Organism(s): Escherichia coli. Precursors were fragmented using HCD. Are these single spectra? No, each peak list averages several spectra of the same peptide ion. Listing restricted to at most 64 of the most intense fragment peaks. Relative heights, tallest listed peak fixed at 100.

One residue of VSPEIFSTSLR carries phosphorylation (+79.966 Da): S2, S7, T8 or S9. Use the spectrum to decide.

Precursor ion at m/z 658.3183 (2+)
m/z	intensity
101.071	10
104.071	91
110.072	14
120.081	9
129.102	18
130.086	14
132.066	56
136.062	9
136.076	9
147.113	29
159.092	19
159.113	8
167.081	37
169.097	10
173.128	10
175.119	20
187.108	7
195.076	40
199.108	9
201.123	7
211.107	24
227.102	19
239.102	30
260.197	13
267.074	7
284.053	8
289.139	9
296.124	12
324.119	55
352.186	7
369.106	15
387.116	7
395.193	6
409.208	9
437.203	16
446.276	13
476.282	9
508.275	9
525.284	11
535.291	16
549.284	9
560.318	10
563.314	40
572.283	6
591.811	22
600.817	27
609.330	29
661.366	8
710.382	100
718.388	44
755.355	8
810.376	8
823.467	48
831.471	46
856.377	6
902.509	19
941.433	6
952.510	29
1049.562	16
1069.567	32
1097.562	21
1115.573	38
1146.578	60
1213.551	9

S2 is the site: VS[Phospho]PEIFSTSLR. The ion evidence from y5 at 563.314, y6 at 710.382 and y7 at 823.467 matches a modified S2 and not a modification on S7. Ion evidence (y5 at 563.314, y6 at 710.382 and y7 at 823.467) fits S2, not T8. y5 at 563.314, y6 at 710.382 and y7 at 823.467 can be matched with the modification on S2, but not with it on S9.

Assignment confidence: 99%
What each peak is:
y6 710.38
y7 823.47
y5 563.31
y8 952.51
precursor-H3PO4++ 609.33
y1 175.12
y9 1049.56
y9++ 525.28
b2-H3PO4 169.10
immonium F 120.08
b5-H3PO4 508.28
y4 476.28
b2 267.07
b4-H3PO4 395.19